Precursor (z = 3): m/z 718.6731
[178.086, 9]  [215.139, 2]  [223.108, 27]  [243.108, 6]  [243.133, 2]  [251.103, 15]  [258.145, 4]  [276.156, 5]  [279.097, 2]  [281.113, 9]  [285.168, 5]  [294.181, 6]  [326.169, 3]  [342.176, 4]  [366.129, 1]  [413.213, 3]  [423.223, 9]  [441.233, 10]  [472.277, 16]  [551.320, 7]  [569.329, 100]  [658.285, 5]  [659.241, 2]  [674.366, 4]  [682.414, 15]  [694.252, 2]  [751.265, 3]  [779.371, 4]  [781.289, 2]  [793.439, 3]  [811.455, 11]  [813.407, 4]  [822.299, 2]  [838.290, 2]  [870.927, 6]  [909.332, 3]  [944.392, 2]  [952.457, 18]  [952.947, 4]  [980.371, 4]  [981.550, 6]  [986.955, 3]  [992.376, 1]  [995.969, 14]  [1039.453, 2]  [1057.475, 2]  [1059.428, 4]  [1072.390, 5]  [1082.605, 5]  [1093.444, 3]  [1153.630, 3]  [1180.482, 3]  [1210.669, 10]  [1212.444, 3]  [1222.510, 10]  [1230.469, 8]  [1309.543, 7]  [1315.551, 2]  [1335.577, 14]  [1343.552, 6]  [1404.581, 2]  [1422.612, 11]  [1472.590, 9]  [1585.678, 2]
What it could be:
1. YSYDYDHGATGLELPPVEK | firm, 99%
Monoisotopic mass: 2152.9953 Da
Intensity explained: 72%
Bond coverage: 15 of 18
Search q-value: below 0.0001
Protein: aspartate--tRNA ligase (SMACR_03897, A0A8S8ZSB5)
Residues: 585-603
Protein's organism: Sordaria macrospora
Order not shown by the fragments: Y5-D6, P16-V17, E18-K19
Ion assignments: y2 +EK 276.156, y4 +PV 472.277, y5 +P 569.329, y5 2+ 285.168, y6 +L 682.414, y7 +E 811.455, y9 +GL 981.550, y10 +T 1082.605, y11 +A 1153.630, y12 +G 1210.669, y13 2+ +H 674.366, y15 2+ +YD 813.407, y16 2+ +D 870.927, y17 2+ +Y 952.457, y18 2+ +S 995.969, b2 +YS 251.103, b9 1072.390, b11 +TG 1230.469, b12 +L 1343.552, b13 +E 1472.590, b14 +L 1585.678, y2-H2O 258.145, y5-H2O 551.320, y7-H2O 793.439, y18-H2O 2+ 986.955, b11-H2O 1212.444, a2 223.108, a12 1315.551, internal-LE-CO 215.139, internal-LE 243.133, internal-YD 279.097, internal-PPV 294.181, internal-PVE 326.169, internal-SYD 366.129, internal-PPVE 423.223

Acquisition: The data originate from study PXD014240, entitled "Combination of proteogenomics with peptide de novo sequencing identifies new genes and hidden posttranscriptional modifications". Sample from Sordaria macrospora. Sample conditions: strain: R19027 (wild type); genotype: wild type; genome: PRJNA391581; material: mycelium; time: 7 days; medium: BMM liquid medium; method: trypsin digestion, pH 8. Proteolysis: trypsin.